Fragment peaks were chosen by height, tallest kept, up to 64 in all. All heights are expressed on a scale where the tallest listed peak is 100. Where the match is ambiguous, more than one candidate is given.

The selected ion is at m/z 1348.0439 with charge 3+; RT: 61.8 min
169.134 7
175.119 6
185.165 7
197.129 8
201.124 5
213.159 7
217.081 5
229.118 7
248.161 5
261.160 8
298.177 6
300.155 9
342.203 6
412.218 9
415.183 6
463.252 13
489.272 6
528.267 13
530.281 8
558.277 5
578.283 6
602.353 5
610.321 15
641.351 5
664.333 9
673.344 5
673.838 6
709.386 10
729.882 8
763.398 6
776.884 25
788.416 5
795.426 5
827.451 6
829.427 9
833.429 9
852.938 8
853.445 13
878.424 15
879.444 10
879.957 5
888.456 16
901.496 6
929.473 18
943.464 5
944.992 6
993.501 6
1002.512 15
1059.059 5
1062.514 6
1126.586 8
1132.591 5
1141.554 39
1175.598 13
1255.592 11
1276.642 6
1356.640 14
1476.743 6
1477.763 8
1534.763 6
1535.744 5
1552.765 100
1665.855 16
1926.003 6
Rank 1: IVSDYGKDPSITSILDALDIFLLPVTNPDGYVFSQTK
Confidence: secure, 99%
Molecular formula: C186H289N41O59 | Explained intensity: 83% | Order not shown by the fragments: I1-V2, S3-Y5, G6-K7, P9-S10, S13-I14, P24-V25, P28-D29, G30-Y31, S34-Q35, T36-K37
Fragment annotation:
ion	m/z
internal PV-CO	169.134
a2	185.165
internal PV	197.129
internal SI	201.124
b2	213.159
internal LD	229.118
y2	248.161
internal IF	261.160
internal PSI	298.177
internal LDA	300.155
internal ILD	342.203
internal PVTN	412.218
internal DALD	415.183
y4	463.252
internal LDIF	489.272
b5	578.283
y5	610.321
b13-H2O(2+)	673.344
y6	709.386
b14-H2O(2+)	729.882
b7	763.398
y14(2+)	776.884
b15(2+)	795.426
y15(2+)	833.429
b16(2+)	852.938
b16(2+) M+1	853.445
b8	878.424
b17-H2O(2+)	879.444
b17(2+)	888.456
y8	929.473
b18(2+)	944.992
b19-H2O(2+)	993.501
b19(2+)	1002.512
b20(2+)	1059.059
b10	1062.514
b21(2+)	1132.591
y10	1141.554
b11	1175.598
y11	1255.592
b12	1276.642
y12	1356.640
b14	1476.743
y14-H2O	1534.763
y14-NH3	1535.744
y14	1552.765
y15	1665.855
y17	1926.003

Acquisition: Derived from Homo sapiens. The protease used was trypsin. Fragmentation by HCD.